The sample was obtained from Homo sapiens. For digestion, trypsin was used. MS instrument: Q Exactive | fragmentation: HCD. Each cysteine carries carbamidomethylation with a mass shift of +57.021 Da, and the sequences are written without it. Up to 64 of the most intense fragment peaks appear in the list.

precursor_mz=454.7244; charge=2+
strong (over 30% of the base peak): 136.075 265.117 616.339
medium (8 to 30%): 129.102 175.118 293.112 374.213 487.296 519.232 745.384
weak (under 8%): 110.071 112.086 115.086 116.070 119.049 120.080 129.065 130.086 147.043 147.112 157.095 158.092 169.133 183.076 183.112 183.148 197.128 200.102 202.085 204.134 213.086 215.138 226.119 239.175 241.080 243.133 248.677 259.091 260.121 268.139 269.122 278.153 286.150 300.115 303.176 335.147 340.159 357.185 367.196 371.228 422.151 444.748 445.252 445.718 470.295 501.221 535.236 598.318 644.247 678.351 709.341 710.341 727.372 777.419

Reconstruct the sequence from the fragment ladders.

Precursor m/z 454.7244, charge 2+, neutral mass 907.434 Da.

The y ions, taken from the C-terminus, build up from water plus a proton (19.018):
y1 175.118: +156.100 = R
y2 303.176: +128.058 = Q
y3 374.213: +71.037 = A
y4 487.296: +113.083 = L/I
y5 616.339: +129.043 = E
y6 745.384: +129.045 = E
MH+ minus the last y ion: 163.06 = Y

Reading from the N-terminal end, the b series starts at a proton (1.007):
b2 293.112: +292.105 = a gap, perhaps E + Y
b3 422.151: +129.039 = E
b4 535.236: +113.085 = L/I
MH+ less water exceeds the last b ion by 355.19, corresponding to a gap of unknown composition

Peptide: YEEIAQR | calculated mass: 907.440 Da. Telling L from I takes more than these masses.

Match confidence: very high
Annotation: 112.086 R-17 immonium; 136.075 Y immonium; 158.092 y1-17; 175.118 y1; 200.102 int. AQ; 215.138 int. EI-28; 241.080 int. EE-18; 243.133 int. EI; 259.091 int. EE; 265.117 a2; 286.150 y2-17; 293.112 b2; 303.176 y2; 357.185 y3-17; 374.213 y3; 422.151 b3; 445.718 parent-18^2; 487.296 y4; 535.236 b4; 616.339 y5; 727.372 y6-18; 745.384 y6